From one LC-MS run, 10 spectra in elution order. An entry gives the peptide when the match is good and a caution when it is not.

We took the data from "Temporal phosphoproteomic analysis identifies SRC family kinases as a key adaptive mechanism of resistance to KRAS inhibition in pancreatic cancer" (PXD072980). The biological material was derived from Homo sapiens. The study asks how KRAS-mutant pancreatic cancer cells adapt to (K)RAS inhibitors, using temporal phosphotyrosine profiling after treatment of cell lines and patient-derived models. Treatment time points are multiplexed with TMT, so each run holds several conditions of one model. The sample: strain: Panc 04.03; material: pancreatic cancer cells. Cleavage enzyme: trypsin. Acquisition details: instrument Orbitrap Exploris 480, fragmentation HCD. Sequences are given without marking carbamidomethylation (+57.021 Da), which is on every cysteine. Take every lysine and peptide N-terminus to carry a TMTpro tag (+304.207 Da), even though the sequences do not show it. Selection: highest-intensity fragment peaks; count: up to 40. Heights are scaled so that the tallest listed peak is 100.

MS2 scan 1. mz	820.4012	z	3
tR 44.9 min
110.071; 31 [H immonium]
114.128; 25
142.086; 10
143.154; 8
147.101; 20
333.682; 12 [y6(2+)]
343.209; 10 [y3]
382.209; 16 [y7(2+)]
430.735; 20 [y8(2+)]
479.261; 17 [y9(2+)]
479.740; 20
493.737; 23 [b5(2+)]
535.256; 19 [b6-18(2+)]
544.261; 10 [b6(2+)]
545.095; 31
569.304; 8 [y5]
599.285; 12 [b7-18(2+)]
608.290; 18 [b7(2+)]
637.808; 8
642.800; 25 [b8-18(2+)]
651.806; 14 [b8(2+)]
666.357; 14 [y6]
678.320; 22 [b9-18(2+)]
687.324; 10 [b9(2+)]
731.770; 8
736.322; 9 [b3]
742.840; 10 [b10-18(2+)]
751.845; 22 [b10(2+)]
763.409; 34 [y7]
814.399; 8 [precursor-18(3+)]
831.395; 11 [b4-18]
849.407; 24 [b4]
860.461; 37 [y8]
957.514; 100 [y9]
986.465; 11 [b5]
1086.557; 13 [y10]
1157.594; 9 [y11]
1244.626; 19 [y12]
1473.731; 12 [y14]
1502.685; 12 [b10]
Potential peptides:
1) Y[Phospho]STLHTQSAEPPPPPEPAR (99%)
Error: -1.5 ppm | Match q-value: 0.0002 | Protein match: CD99 antigen-like protein 2 (CD99L2, Q8TCZ2) | Order taken from the database: Y1-T3, P15-E16, P17-R19

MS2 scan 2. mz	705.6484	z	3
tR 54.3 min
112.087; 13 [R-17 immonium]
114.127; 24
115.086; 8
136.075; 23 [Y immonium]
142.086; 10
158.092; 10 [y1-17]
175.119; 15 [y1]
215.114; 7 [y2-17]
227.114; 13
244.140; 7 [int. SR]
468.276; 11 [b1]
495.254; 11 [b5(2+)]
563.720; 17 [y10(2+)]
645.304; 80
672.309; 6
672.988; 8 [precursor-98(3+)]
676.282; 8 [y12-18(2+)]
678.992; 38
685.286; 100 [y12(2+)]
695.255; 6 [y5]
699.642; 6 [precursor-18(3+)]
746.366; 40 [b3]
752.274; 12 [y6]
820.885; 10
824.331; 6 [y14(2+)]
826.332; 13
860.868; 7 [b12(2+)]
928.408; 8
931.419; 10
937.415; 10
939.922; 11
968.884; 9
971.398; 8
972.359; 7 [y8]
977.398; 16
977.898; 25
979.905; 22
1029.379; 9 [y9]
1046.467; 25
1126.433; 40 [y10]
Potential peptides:
1) YYDSRPGGYGY[Phospho]GYGR (50%)
2) YYDSRPGGYGYGY[Phospho]GR (45%)
Protein match: RNA-binding protein 3 (RBM3, P98179)

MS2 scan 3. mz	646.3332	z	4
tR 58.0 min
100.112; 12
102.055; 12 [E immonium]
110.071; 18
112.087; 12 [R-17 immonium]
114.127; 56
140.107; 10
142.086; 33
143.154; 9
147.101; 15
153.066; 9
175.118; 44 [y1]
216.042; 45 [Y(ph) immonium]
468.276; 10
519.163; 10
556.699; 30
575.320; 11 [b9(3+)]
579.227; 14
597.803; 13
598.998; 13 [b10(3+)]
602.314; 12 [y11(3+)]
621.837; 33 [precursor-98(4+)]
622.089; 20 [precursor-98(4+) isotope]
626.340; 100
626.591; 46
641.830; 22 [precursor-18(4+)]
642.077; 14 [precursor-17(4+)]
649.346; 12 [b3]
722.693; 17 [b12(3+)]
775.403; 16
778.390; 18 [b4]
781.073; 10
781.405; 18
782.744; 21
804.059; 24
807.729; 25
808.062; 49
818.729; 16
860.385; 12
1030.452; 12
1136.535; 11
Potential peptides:
1) SQEELREDKAY[Phospho]QLER (90%)
Error: +0.1 ppm | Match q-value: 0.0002 | Protein match: Afadin (AFDN, P55196) | Order taken from the database: S1-E3, L5-K9, Y11-Q12, L13-E14

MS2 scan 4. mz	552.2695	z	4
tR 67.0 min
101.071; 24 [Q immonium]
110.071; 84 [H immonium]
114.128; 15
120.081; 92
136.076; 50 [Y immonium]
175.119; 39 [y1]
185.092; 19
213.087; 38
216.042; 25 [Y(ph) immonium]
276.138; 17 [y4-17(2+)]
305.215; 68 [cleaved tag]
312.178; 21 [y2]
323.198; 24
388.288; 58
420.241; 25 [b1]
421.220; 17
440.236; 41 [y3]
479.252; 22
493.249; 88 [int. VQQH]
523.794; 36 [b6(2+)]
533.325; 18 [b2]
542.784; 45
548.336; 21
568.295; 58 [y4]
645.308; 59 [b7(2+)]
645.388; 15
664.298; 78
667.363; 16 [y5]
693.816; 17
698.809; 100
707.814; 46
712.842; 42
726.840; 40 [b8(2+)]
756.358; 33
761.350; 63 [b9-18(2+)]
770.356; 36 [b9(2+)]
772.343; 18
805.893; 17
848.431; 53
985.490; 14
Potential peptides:
1) DILDREY[Phospho]YSVQQHR (95%)
2) DILDREYY[Phospho]SVQQHR (5%)
Error: -2.3 ppm | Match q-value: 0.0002 | Protein match: Macrophage-stimulating protein receptor (MST1R, Q04912) | Order taken from the database: L3-E6

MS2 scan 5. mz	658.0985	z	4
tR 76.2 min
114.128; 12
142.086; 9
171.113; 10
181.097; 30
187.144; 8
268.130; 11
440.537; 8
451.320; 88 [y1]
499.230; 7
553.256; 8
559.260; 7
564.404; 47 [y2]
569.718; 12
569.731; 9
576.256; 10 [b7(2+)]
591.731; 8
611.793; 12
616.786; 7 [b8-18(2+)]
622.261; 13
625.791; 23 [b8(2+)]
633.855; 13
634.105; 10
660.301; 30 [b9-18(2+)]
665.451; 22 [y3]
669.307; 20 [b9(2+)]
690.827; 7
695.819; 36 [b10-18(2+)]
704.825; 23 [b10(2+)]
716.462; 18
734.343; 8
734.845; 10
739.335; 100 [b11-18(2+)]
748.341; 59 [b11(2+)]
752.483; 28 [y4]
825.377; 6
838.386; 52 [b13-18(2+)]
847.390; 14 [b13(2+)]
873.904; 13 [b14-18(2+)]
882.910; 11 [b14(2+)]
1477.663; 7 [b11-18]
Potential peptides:
1) SGRDY[Phospho]STVSASPTALSTLK (99%)
Error: -0.3 ppm | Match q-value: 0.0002 | Protein match: Rho guanine nucleotide exchange factor 5 (ARHGEF5, Q12774) | Order taken from the database: S1-T7, P12-T13

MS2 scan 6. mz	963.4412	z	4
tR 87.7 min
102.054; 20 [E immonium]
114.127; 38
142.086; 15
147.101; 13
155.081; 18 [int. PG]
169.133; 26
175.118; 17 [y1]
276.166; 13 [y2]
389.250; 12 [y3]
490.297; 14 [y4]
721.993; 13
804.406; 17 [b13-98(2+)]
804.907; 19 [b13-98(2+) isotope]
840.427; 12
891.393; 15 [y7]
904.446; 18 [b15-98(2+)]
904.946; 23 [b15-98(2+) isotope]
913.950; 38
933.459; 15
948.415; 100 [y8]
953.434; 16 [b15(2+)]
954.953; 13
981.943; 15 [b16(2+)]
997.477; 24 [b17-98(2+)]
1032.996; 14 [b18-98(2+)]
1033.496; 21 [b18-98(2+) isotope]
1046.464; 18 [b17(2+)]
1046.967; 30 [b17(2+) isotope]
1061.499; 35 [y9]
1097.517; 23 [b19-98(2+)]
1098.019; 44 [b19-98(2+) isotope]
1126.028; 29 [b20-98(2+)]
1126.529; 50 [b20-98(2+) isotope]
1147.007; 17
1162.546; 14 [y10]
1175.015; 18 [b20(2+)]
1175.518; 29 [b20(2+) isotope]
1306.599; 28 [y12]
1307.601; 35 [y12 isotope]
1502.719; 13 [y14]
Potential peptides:
1) S[Phospho]HSLSRPGPTEGDAEGEAEGPVGSTLGSY[Phospho]ATLTR (50%)
2) SHS[Phospho]LSRPGPTEGDAEGEAEGPVGSTLGSY[Phospho]ATLTR (15%)
3) SHSLSRPGPT[Phospho]EGDAEGEAEGPVGSTLGSY[Phospho]ATLTR (10%)
4) SHSLS[Phospho]RPGPTEGDAEGEAEGPVGSTLGSY[Phospho]ATLTR (10%)
Protein match: Caskin-2 (CASKIN2, Q8WXE0)

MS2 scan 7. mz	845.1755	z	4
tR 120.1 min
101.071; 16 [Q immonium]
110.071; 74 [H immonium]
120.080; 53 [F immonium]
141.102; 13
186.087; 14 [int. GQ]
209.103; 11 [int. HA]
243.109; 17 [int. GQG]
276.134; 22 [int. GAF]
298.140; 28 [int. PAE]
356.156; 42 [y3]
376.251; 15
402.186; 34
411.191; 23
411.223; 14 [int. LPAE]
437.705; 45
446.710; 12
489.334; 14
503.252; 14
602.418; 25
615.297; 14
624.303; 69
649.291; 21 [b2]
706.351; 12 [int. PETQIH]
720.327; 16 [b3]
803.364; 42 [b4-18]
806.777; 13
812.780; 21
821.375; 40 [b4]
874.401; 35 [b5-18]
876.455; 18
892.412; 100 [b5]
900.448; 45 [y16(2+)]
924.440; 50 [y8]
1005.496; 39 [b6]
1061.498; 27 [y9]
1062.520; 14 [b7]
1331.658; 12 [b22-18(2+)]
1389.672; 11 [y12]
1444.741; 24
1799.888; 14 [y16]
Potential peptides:
1) TY[Phospho]ATALGQGAFLPAELSLQHPETQIHAE (90%)
Error: +1.9 ppm | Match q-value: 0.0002 | Protein match: Rho GTPase-activating protein 32 (ARHGAP32, A7KAX9) | Order taken from the database: T1-Y2, Q8-L12, P13-L16, S17-Q19, P21-I25, H26-E28

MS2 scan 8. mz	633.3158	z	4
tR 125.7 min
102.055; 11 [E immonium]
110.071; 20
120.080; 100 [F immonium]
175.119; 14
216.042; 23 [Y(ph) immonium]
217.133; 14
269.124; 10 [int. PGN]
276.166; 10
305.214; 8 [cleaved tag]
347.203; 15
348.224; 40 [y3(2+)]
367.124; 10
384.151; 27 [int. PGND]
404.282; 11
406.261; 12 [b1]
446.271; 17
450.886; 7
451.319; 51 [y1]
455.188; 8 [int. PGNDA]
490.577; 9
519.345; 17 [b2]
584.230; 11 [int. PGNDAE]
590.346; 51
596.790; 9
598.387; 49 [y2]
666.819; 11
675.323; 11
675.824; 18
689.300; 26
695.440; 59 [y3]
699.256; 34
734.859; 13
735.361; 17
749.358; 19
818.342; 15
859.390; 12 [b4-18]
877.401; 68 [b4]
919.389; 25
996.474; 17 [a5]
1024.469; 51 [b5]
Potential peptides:
1) TLY[Phospho]DFPGNDAEDLPFK (90%)
Error: +0.6 ppm | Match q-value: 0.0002 | Protein match: Crk-like protein (CRKL, P46109) | Order taken from the database: Y3-D4, P6-L13

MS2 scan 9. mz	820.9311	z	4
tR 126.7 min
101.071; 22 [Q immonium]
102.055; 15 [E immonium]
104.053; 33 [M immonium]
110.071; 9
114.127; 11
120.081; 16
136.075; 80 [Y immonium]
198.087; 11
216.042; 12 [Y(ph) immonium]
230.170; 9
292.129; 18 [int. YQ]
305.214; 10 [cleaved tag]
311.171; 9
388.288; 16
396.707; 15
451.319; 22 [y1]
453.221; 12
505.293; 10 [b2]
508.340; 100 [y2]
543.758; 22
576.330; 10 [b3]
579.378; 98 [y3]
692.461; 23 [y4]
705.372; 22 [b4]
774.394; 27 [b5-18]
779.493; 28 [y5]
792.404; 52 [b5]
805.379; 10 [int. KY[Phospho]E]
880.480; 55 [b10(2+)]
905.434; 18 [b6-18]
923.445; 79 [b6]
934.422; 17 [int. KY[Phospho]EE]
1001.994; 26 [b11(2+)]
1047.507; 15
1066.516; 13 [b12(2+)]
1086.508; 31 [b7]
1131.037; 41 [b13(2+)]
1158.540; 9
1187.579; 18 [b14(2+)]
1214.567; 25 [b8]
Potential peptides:
1) AEAESMYQIKY[Phospho]EELQSLAGK (99%)
Error: +1.0 ppm | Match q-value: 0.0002 | Protein match: Keratin, type II cytoskeletal 8 (KRT8, P05787) | Order taken from the database: A1-E2, I9-K10

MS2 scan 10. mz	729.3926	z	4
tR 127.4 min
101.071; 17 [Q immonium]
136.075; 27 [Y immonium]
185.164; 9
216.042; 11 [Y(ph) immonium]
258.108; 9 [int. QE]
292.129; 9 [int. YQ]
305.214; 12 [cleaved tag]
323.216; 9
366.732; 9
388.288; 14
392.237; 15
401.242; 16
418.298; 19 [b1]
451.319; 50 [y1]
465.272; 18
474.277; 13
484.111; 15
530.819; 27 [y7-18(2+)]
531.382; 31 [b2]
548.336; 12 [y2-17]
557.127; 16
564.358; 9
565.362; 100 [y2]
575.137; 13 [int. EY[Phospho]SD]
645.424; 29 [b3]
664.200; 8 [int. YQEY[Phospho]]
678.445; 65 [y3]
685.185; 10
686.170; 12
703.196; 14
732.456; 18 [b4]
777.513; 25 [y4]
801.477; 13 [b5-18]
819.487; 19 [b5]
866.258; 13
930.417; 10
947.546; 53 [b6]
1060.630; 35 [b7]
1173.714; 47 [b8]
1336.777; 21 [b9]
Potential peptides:
1) LINSSQLLYQEY[Phospho]SDVVLNK (60%)
2) LINSSQLLYQEYS[Phospho]DVVLNK (30%)
Protein match: Rho guanine nucleotide exchange factor 5 (ARHGEF5, Q12774)